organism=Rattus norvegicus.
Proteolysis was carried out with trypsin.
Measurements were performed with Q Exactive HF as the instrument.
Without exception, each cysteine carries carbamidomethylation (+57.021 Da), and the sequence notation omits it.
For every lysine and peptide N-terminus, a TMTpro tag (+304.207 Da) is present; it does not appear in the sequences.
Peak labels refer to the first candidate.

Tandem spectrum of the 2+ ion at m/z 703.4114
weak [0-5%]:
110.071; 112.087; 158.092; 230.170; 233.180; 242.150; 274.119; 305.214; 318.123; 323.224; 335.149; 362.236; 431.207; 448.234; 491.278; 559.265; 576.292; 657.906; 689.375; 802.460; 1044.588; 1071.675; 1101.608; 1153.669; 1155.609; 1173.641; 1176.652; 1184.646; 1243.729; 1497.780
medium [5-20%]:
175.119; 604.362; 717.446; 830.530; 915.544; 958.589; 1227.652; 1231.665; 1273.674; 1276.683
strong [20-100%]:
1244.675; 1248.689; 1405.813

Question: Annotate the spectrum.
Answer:
175.12	y1 +R
335.15	y2 +C
448.23	y3 +L
576.29	y4 +Q
689.38	y5 +L
802.46	y6 +L
915.54	y7 +L
1044.59	y8 +E
362.24	b1 +G
491.28	b2 +E
604.36	b3 +L
717.45	b4 +L
830.53	b5 +L
958.59	b6 +Q
1071.68	b7 +L
158.09	y1-NH3
318.12	y2-NH3
431.21	y3-NH3
559.27	y4-NH3
1405.81	precursor
112.09	immonium R-NH3
305.21	tag ion

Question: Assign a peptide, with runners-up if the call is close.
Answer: GELLLQLCR (almost certain)

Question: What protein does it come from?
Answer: N(alpha)-acetyltransferase 15, NatA auxiliary subunit (Naa15, D3ZD89), residues 231 to 239.

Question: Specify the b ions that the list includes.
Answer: b1, b2, b3, b4, b5, b6 and b7.

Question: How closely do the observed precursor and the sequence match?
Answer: That is an error of -0.1 ppm, since the calculated m/z is 703.4115.